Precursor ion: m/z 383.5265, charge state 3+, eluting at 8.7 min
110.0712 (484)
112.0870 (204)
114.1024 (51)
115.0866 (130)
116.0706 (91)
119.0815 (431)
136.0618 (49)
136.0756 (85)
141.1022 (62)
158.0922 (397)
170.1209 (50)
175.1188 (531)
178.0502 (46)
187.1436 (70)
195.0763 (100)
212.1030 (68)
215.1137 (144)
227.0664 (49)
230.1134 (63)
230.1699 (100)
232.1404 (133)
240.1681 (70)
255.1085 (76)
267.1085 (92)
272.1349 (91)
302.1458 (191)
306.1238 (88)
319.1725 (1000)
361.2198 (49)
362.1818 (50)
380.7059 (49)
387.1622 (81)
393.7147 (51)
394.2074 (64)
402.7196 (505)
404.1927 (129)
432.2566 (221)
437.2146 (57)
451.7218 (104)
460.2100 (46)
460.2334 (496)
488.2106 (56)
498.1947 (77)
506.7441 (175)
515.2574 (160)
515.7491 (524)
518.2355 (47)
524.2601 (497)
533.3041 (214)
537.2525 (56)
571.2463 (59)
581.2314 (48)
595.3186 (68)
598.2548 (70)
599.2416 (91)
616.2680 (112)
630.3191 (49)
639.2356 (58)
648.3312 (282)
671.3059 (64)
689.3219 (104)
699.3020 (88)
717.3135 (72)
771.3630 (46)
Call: TQDRDTLSGR
Assignment confidence: 99%
Formula: C44H77N17O19 | Error: -0.4 ppm | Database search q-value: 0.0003 | Protein match: F-box only protein 50 (Nccrp1, G3X9C2) | Precursor neutral mass: 1147.558 Da
Explained peaks:
ion	m/z
immonium R-NH3	112.0870
y1-NH3	158.0922
y1	175.1188
b2-H2O	212.1030
y2-NH3	215.1137
b2	230.1134
y2	232.1404
internal-DR	272.1349
y3-NH3	302.1458
y3	319.1725
internal-DRD	387.1622
y7-H2O^2	393.7147
y7-NH3^2	394.2074
y7^2	402.7196
y4	432.2566
y8-NH3^2	451.7218
y8^2	460.2334
internal-DRDT	488.2106
y9-H2O^2	515.2574
y9-NH3^2	515.7491
y9^2	524.2601
y5	533.3041
b5-H2O	598.2548
b5-NH3	599.2416
b5	616.2680
y6-H2O	630.3191
y6	648.3312
a6	689.3219
b6-H2O	699.3020
b6	717.3135

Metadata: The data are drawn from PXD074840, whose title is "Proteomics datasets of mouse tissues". Sample organism: Mus musculus. Protein cleavage by trypsin. The instrument in this experiment was Orbitrap Exploris 240; ions were fragmented by HCD.